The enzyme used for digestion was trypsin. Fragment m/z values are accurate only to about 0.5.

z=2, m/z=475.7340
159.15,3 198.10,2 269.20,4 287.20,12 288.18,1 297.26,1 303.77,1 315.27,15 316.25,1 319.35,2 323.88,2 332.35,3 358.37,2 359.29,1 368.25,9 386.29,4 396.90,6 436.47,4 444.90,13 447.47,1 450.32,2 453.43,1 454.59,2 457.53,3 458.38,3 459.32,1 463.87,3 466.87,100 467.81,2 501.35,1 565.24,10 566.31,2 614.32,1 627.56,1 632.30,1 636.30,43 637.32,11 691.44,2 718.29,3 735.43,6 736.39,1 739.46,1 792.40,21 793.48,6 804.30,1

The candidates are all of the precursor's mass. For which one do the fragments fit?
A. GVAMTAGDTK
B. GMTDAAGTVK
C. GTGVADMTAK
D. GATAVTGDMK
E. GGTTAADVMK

GTGVADMTAK, labeled C. Matched b and y fragment ions: 3 for A, 2 for B, 15 for C, 4 for D and 5 for E.

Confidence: high
Identified fragments:
precursor-H2O++: 466.87
y6+: 636.30
y8+: 792.40
b4+: 315.27
a4+: 287.20
y6+ isotope: 637.32
y5+: 565.24
b5-H2O+ or y7++: 368.25
y8++: 396.90
y8+ isotope: 793.48
y7+: 735.43
b5+: 386.29
b2+: 159.15
y5+ isotope: 566.31
y4+: 450.32
y7+ isotope: 736.39